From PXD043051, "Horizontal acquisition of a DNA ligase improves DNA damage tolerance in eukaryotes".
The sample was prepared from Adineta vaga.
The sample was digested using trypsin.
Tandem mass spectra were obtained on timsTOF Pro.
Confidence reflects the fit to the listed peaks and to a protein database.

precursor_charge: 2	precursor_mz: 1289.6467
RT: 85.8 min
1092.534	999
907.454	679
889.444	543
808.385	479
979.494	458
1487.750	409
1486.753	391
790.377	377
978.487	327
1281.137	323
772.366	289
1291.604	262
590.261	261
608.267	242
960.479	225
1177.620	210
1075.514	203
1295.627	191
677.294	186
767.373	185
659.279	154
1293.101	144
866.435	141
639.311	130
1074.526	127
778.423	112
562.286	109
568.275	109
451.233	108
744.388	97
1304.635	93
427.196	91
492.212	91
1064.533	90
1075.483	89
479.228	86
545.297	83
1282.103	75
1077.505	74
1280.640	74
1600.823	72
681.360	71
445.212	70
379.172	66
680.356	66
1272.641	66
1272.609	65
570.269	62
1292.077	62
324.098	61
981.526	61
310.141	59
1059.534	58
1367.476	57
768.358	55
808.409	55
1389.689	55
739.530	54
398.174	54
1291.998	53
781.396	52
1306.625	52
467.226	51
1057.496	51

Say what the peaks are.
1092.534 = b10 | 907.454 = b8 | 889.444 = b8-H2O | 808.385 = b7 | 1487.750 = y13 iso1 | 1486.753 = y13 | 790.377 = b7-H2O | 978.487 = b9 | 1281.137 = precursor-NH3²⁺ | 590.261 = b5-H2O | 608.267 = b5 | 960.479 = b9-H2O | 1177.620 = y10 | 1075.514 = b10-NH3 | 677.294 = b6-H2O | 767.373 = y6 | 866.435 = y7 | 639.311 = y5 | 1074.526 = b10-H2O | 568.275 = y4 | 427.196 = b4-H2O | 1064.533 = a10 | 479.228 = internal PAFY | 1280.640 = precursor-H2O²⁺ | 1600.823 = y14 | 445.212 = b4 | 310.141 = internal PPD | 1389.689 = y12 | 467.226 = y3

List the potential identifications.
#1 EPAFYSLVANPPDPTLVQATYQR(cit), 95%

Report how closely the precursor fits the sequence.
The m/z should be 1289.6448 in theory, so the error is +1.4 ppm.

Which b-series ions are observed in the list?
b4, b5, b7, b8, b9 and b10.

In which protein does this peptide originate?
Uncharacterized protein (EDS130_LOCUS35121, A0A816CDI1, Adineta ricciae), residues 244 to 266.

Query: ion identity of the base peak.
The peak at m/z 1092.534 is the ion b10, which here means the first 10 residues (EPAFYSLVAN), charge 1+.